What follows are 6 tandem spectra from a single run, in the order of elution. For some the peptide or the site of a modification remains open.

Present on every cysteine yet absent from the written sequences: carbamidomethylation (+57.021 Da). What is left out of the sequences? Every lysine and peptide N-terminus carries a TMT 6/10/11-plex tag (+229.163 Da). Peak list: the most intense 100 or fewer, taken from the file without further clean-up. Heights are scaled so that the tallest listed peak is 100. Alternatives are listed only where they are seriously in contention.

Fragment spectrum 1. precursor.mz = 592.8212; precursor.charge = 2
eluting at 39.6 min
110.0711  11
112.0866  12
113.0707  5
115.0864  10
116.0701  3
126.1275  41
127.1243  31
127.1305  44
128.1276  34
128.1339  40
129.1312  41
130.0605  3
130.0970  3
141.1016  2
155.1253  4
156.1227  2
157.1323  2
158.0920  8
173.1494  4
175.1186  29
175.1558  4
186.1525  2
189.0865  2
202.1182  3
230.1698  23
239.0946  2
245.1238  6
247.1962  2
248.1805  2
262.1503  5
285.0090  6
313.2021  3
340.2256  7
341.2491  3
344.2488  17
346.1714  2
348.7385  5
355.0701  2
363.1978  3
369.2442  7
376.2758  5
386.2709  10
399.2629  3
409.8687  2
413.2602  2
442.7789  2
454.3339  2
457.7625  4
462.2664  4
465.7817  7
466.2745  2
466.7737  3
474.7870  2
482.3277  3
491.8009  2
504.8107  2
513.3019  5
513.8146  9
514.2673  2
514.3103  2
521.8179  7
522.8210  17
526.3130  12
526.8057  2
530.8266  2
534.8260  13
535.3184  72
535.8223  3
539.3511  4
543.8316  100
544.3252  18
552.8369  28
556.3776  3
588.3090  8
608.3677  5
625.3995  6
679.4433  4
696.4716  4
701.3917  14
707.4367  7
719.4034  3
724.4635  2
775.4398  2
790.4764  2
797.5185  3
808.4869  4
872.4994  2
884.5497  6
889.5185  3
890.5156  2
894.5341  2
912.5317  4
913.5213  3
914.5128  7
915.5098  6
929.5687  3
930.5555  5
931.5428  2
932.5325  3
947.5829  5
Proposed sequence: RIGS(+79.97)VTSR
Confidence: confident, 99%
Ion assignments: 543.8316 precursor-H3PO4²⁺, 127.1305 reporter ion, 126.1275 reporter ion, 129.1312 reporter ion, 128.1339 reporter ion, 128.1276 reporter ion, 127.1243 reporter ion, 175.1186 y1, 230.1698 whole tag, 701.3917 y7-H3PO4, 112.0866 imm(R-NH3), 386.2709 b1, 158.0920 y1-NH3, 588.3090 y6-H3PO4, 245.1238 y2-NH3, 625.3995 b4-H3PO4, 262.1503 y2, 539.3511 b3-NH3, 462.2664 y4, 363.1978 y3, 313.2021 b4-H3PO4²⁺, 556.3776 b3, 482.3277 b2-NH3, 346.1714 y3-NH3, 413.2602 b6-H3PO4²⁺, 724.4635 b5-H3PO4

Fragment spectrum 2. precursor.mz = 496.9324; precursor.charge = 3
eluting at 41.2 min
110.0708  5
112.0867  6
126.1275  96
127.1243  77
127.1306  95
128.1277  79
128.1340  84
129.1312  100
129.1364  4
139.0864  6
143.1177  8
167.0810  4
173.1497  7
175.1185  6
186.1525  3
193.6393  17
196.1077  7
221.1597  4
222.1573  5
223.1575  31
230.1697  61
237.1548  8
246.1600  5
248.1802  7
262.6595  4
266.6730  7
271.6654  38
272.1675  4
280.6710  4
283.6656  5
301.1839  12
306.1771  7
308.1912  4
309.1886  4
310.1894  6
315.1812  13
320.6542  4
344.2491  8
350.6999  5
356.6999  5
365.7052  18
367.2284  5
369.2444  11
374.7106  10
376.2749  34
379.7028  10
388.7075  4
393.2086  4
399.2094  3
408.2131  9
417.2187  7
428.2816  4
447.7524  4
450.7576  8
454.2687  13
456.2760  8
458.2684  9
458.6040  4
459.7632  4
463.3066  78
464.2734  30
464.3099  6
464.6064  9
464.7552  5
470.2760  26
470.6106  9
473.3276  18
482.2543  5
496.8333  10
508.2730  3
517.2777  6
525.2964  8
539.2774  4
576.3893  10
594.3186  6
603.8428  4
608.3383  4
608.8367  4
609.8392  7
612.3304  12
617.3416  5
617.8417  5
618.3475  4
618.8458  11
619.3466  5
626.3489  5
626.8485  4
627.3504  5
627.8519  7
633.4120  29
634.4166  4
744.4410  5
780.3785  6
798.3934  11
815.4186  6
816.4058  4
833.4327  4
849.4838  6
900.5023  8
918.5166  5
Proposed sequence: RSS(+79.97)SEGLSK
Confidence: probable, 95%
Other candidates: RSSS(+79.97)EGLSK (unlikely, 5%)
The site of the modification is ambiguous.
Ion assignments (best match): 129.1312 reporter ion, 126.1275 reporter ion, 127.1306 reporter ion, 128.1340 reporter ion, 128.1277 reporter ion, 463.3066 y2, 127.1243 reporter ion, 230.1697 whole tag, 271.6654 b3-H3PO4²⁺, 376.2749 y1, 464.2734 precursor-H3PO4³⁺, 633.4120 y4, 193.6393 b1²⁺, 315.1812 b4-H3PO4²⁺, 379.7028 b5-H3PO4²⁺, 576.3893 y3, 408.2131 b6-H3PO4²⁺, 464.6064 precursor-H3PO4³⁺ iso1, 237.1548 b2²⁺, 456.2760 b2-NH3, 112.0867 imm(R-NH3), 464.3099 y2 iso1, 849.4838 y6, 815.4186 b6-H3PO4, 464.7552 b7-H3PO4²⁺, 744.4410 y5-H2O, 320.6542 b3²⁺, 634.4166 y4 iso1, 129.1364 reporter ion, 272.1675 b3-H3PO4²⁺ iso1, 508.2730 b8-H3PO4²⁺

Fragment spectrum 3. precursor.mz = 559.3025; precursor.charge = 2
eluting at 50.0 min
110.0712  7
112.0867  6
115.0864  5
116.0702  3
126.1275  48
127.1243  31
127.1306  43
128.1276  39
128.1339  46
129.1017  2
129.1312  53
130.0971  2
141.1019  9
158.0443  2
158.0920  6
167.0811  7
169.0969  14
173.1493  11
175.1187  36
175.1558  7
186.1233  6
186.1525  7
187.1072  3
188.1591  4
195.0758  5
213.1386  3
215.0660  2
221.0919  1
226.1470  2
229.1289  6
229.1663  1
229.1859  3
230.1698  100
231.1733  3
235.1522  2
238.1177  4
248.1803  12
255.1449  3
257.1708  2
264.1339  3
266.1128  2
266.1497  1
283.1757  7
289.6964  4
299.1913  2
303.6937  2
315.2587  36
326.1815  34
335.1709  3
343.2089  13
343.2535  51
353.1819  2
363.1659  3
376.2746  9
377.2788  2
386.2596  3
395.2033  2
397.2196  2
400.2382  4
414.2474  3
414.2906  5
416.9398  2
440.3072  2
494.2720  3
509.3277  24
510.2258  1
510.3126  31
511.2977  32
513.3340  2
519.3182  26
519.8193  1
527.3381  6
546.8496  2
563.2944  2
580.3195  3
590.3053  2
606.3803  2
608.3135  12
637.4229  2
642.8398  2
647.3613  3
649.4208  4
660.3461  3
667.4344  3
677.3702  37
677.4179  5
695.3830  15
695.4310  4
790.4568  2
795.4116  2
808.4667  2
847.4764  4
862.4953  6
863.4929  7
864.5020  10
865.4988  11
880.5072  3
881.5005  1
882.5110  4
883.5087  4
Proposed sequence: LPS(+79.97)PAPAR
Confidence: confident, 99%
Ion assignments: 230.1698 whole tag, 129.1312 reporter ion, 343.2535 b1, 126.1275 reporter ion, 128.1339 reporter ion, 127.1306 reporter ion, 128.1276 reporter ion, 677.3702 y7-H3PO4, 315.2587 a1, 175.1187 y1, 326.1815 y3-NH3, 511.2977 y5, 510.3126 precursor-H3PO4²⁺, 127.1243 reporter ion, 509.3277 b3-H3PO4, 169.0969 int PA, 343.2089 y3, 141.1019 int PA-CO, 158.0920 y1-NH3, 229.1289 y2-NH3, 112.0867 imm(R-NH3), 677.4179 b5-H3PO4, 231.1733 whole tag iso1, 580.3195 y6-H3PO4, 494.2720 y5-NH3, 414.2474 y4, 397.2196 y4-NH3, 606.3803 b4-H3PO4, 440.3072 b2, 266.1497 int PAP

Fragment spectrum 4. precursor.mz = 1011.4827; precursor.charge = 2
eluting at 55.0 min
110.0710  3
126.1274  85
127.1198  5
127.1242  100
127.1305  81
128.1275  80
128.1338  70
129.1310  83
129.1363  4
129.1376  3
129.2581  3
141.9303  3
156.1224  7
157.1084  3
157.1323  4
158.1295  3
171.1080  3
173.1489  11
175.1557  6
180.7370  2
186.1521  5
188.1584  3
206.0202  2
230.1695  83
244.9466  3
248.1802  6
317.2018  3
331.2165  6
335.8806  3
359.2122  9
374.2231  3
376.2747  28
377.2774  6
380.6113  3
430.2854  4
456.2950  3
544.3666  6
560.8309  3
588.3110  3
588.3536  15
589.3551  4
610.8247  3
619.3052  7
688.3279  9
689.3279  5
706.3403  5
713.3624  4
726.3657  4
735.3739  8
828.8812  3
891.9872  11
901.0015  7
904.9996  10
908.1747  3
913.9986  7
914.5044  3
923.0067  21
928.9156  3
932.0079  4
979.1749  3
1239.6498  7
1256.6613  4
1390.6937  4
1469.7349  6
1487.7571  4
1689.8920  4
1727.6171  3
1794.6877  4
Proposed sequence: SGMNSPLRT(+79.97)T(+79.97)PDK
Confidence: likely, 75%
Other candidates: SGMNS(+79.97)PLRTT(+79.97)PDK (unlikely, 20%)
The site of the modification is ambiguous.
Ion assignments (best match): 127.1242 reporter ion, 126.1274 reporter ion, 129.1310 reporter ion, 230.1695 whole tag, 127.1305 reporter ion, 128.1275 reporter ion, 128.1338 reporter ion, 376.2747 y1, 588.3536 y3, 688.3279 b5-H2O, 619.3052 b4, 377.2774 y1 iso1, 127.1198 reporter ion, 706.3403 b5, 689.3279 b5-H2O iso1, 589.3551 y3 iso1, 129.1363 reporter ion, 317.2018 b1, 374.2231 b2, 129.1376 reporter ion

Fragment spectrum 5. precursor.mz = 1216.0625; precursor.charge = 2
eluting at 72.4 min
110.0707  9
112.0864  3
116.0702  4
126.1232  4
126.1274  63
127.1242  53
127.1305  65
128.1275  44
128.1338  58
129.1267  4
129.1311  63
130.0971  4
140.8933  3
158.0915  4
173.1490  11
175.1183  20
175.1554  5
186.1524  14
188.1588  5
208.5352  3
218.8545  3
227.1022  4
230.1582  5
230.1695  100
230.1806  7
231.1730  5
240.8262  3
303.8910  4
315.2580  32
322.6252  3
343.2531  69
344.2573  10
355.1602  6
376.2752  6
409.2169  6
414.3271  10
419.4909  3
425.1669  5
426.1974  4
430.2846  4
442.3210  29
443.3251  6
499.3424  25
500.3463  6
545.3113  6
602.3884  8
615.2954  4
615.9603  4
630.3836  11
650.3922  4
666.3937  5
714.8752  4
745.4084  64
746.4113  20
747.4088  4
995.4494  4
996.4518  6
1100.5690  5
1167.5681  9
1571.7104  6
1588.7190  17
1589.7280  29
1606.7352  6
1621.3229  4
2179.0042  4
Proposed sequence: LVGMDPEQAS(+79.97)VTNQNEYAR
Confidence: probable, 85%
Other candidates: something unlisted (unlikely, 15%)
Ion assignments: 230.1695 whole tag, 343.2531 b1, 127.1305 reporter ion, 745.4084 b5, 126.1274 reporter ion, 129.1311 reporter ion, 128.1338 reporter ion, 127.1242 reporter ion, 128.1275 reporter ion, 315.2580 a1, 442.3210 b2, 1589.7280 y14-H3PO4 iso1, 499.3424 b3, 746.4113 b5 iso1, 175.1183 y1, 1588.7190 y14-H3PO4, 630.3836 b4, 344.2573 b1 iso1, 414.3271 a2, 602.3884 a4, 355.1602 int PEQ, 443.3251 b2 iso1, 409.2169 y3, 500.3463 b3 iso1, 231.1730 whole tag iso1, 426.1974 int PEQA, 227.1022 int PE, 158.0915 y1-NH3, 129.1267 reporter ion, 126.1232 reporter ion, 995.4494 y8, 747.4088 b5 iso2, 112.0864 imm(R-NH3)

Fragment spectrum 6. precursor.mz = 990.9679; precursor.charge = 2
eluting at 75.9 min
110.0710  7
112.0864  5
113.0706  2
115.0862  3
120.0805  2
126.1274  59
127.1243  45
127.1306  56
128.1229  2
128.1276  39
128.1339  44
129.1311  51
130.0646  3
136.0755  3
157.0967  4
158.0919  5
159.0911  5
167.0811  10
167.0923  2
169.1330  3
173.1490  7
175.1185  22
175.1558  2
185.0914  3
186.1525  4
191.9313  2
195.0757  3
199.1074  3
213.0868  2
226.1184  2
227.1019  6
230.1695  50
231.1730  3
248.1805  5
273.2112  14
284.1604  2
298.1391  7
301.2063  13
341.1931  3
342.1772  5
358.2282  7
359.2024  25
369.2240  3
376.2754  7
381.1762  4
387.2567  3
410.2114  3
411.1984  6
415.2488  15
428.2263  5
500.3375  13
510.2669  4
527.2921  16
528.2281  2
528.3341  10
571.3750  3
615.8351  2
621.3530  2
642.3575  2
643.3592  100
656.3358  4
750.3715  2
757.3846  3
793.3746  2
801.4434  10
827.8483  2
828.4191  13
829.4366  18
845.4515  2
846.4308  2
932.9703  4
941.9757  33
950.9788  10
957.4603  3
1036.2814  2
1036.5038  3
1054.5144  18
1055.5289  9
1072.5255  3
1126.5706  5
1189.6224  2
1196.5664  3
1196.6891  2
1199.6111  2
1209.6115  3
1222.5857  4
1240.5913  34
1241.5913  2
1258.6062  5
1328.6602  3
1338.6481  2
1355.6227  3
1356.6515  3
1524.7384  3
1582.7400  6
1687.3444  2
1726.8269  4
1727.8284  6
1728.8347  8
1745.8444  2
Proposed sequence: AGGLDWPEATEVS(+79.97)PSR
Confidence: confident, 99%
Ion assignments: 643.3592 b5, 126.1274 reporter ion, 127.1306 reporter ion, 129.1311 reporter ion, 230.1695 whole tag, 127.1243 reporter ion, 128.1339 reporter ion, 128.1276 reporter ion, 1240.5913 y11-H3PO4, 941.9757 precursor-H3PO4²⁺, 359.2024 y3, 175.1185 y1, 1054.5144 y10-H3PO4, 829.4366 b6, 527.2921 y5-H3PO4, 415.2488 b3, 273.2112 a1, 301.2063 b1, 500.3375 a4, 828.4191 y8-H3PO4, 167.0811 int PS-H2O, 528.3341 b4, 801.4434 a6, 358.2282 b2, 298.1391 int PEA, 1582.7400 y15-H3PO4, 227.1019 int PE, 342.1772 y3-NH3, 112.0864 imm(R-NH3), 159.0911 imm(W), 1126.5706 b9, 158.0919 y1-NH3, 428.2263 y4-H3PO4, 157.0967 int PS-CO, 656.3358 y6-H3PO4, 757.3846 y7-H3PO4, 1355.6227 y12-H3PO4, 185.0914 int PS, 341.1931 y3-H2O, 387.2567 a3, 1356.6515 b11, 231.1730 whole tag iso1, 1209.6115 b10-H2O, 199.1074 int PE-CO, 957.4603 y9-H3PO4, 1328.6602 a11, 1524.7384 b13-H3PO4, 1241.5913 y11-H3PO4 iso1, 128.1229 reporter ion, 1338.6481 b11-H2O, 528.2281 int PEATE

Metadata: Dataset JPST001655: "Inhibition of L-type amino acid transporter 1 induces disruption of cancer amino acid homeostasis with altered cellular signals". organism=Homo sapiens. Phosphoproteomics of three human biliary tract cancer cell lines treated briefly with the LAT1 inhibitor JPH203 versus untreated controls. Cells were treated for 15 or 30 minutes to find immediate phosphorylation signaling changes. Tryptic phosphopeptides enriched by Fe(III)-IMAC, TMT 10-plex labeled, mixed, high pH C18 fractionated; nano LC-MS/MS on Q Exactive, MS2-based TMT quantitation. Conditions of this sample: material: biliary tract cancer cells; strain: KKU-100; time: 15 min; extract: Fe(III)-IMAC phosphopeptide enrichment. The protein sample was treated with trypsin for digestion. Which instrument? Q Exactive.